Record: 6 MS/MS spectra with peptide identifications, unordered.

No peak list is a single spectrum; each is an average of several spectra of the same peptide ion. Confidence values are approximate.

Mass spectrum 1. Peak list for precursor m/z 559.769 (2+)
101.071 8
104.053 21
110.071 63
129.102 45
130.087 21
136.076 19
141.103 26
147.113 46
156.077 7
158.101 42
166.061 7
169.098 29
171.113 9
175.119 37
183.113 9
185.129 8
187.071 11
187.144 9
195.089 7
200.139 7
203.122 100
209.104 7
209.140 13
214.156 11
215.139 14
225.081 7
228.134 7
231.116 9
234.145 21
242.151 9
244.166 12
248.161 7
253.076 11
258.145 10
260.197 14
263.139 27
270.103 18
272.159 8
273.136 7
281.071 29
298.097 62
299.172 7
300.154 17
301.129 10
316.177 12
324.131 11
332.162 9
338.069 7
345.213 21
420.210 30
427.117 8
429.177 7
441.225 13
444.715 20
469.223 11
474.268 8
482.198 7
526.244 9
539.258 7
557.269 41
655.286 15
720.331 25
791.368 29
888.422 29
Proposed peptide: MVPAYHGESK - 99%
Modifications: none | Matched intensity: 57% | Protein's organism: Escherichia coli
Fragment matches:
a2	203.122
immonium H	110.071
y1	147.113
y1-18	129.102
y5	557.269
y4	420.210
internal PA	169.098
y8	888.422
y7	791.368
internal PA-28	141.103
y6	720.331
y1-17	130.087
y2	234.145
immonium M	104.053
y8^2	444.715
immonium Y	136.076
internal PAYHGE	655.286
internal PAYH	469.223
internal GE	187.071
internal HGE	324.131
internal YH	301.129
b2	231.116
internal PAY	332.162
internal PAYHG	526.244
internal HG	195.089
internal YH-28	273.136
y5-18	539.258

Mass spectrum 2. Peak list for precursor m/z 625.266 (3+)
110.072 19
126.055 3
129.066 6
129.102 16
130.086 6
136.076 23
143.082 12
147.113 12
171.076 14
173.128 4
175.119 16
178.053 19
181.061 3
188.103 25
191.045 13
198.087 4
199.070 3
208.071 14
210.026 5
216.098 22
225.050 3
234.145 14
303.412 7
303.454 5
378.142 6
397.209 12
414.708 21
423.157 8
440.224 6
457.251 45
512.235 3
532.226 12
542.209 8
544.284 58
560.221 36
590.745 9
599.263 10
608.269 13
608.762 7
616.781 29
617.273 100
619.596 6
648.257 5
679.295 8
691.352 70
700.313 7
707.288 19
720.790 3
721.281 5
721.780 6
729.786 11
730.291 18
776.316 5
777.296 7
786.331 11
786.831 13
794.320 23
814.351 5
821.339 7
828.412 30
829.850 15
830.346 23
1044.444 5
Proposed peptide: NTSLYDHNDNTSDYSK - 99%
Modifications: none | Matched intensity: 33%
Fragment matches:
a2	188.103
y14^2 isotope	830.346
immonium Y	136.076
b2	216.098
immonium H	110.072
b13-18^2	730.291
y1-18	129.102
y14^2	829.850
y2	234.145
y13^2 isotope	786.831
y1	147.113
y3	397.209
y13^2	786.331
y12^2	729.786
y5	599.263
y10^2	590.745
y6	700.313
y14-17^2	821.339
parent-17^3	619.596
y12-17^2 isotope	721.780
y1-17	130.086
y12-17^2	721.281
y11^2	648.257
y7	814.351
b2-18	198.087
y4	512.235
b2-17	199.070
y12-18^2	720.790

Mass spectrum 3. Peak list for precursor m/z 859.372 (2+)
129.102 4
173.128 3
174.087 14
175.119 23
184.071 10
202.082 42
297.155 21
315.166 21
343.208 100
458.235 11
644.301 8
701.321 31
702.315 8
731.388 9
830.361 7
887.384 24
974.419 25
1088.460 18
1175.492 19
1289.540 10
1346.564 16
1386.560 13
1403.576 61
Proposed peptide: NSIGGNSNSGEGGEDPAR - 99%
Modifications: none | Matched intensity: 97% | Protein's organism: Escherichia coli
Fragment matches:
y3	343.208
y15	1403.576
b2	202.082
y7	701.321
y10	974.419
y9	887.384
y1	175.119
b3-18	297.155
b3	315.166
y12	1175.492
y11	1088.460
y14	1346.564
a2	174.087
y15-17	1386.560
y4	458.235
y13	1289.540
b2-18	184.071
y6	644.301
y7 isotope	702.315
y8	830.361

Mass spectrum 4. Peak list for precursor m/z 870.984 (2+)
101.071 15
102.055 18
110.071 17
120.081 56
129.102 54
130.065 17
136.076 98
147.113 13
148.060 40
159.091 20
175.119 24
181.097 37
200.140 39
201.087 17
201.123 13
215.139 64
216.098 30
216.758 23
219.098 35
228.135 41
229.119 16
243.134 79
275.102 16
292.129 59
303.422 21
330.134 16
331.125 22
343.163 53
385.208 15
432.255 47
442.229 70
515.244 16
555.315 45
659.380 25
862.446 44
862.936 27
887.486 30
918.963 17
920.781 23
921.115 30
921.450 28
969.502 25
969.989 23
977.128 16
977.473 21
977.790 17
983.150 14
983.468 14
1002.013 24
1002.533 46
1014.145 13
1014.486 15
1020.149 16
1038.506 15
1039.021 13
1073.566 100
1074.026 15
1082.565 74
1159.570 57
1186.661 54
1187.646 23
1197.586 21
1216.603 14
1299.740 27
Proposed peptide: NIDVLIADTAGRLQNK - 99%
Modifications: none | Matched intensity: 29% | Protein's organism: Escherichia coli
Fragment matches:
y10	1073.566
b4	442.229
y1-18	129.102
y11	1186.661
b3	343.163
y9	1002.533
b5	555.315
b2	228.135
a2	200.140
y12	1299.740
y11 isotope	1187.646
immonium Q	101.071
y1	147.113

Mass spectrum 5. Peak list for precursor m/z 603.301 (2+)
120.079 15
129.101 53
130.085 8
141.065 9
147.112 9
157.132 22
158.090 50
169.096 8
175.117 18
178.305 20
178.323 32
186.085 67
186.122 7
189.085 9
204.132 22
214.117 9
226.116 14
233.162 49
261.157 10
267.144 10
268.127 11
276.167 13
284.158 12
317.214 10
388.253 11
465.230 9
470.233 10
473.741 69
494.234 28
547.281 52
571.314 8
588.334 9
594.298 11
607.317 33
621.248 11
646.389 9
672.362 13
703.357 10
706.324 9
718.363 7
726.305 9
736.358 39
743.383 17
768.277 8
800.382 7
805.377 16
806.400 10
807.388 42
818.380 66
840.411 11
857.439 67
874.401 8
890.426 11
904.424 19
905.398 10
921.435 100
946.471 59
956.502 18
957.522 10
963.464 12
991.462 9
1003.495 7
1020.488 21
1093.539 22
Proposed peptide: NAVNAELTM(+15.99)AR - 99%
Modifications: oxidation on M9 | Matched intensity: 36% | Protein's organism: Escherichia coli
Fragment matches:
y8	921.435
b2	186.085
y8-64	857.439
a2	158.090
y7	807.388
y6	736.358
y5	607.317
y4	494.234
y1	175.117
y9-64	956.502
y6-64	672.362
b3-17	268.127
b5	470.233
b3-18	267.144

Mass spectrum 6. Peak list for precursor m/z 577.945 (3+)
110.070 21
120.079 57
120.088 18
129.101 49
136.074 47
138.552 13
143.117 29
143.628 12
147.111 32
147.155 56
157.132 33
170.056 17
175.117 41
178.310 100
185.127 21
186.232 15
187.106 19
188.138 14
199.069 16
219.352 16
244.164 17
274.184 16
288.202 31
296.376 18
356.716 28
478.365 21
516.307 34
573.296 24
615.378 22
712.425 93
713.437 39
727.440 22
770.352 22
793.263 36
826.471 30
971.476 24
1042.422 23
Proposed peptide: M(+15.99)QSDEGEINPVDILR - 99%
Modifications: oxidation on M1 | Matched intensity: 31% | Protein's organism: Escherichia coli
Fragment matches:
y6	712.425
y1	175.117
y6 isotope	713.437
b7	793.263
y4	516.307
y2	288.202
y7	826.471
y6^2	356.716
y5	615.378

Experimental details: The sample was obtained from Escherichia coli. Acquired with HCD fragmentation.